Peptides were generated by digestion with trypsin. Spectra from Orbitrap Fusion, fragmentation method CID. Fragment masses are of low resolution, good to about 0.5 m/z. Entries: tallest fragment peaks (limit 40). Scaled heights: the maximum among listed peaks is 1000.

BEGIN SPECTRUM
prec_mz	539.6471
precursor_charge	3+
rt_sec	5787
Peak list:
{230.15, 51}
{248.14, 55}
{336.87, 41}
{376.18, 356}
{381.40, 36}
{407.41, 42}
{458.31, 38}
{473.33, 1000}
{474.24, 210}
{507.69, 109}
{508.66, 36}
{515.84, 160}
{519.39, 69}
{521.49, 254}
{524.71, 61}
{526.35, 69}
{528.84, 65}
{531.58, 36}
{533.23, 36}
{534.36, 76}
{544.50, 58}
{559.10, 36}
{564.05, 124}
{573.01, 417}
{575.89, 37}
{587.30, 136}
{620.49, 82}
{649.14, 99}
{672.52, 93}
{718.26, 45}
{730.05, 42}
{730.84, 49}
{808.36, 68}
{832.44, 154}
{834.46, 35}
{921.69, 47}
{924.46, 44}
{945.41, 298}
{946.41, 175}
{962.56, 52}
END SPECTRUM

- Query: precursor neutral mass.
  The m/z less the proton mass (1.00728), all multiplied by 3, is 1615.919 Da.

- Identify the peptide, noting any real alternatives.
  [TMT6plex]-AATAQNIMNPK[TMT6plex] (highly likely)

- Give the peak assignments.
  336.87 = b5++, 376.18 = y1+, 473.33 = y2+ or b3+, 515.84 = b8++, 526.35 = b4-H2O+, 544.50 = b4+, 564.05 = b9-H2O++ or y8-H2O++, 573.01 = y8++ or b9++, 587.30 = y3+, 672.52 = b5+, 718.26 = y4+, 945.41 = y6+, 946.41 = y6+ isotope

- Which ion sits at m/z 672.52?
  Ion b5+ is the peak at m/z 672.52: the first 5 residues (AATAQ), charge 1+.

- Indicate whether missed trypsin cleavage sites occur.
  No.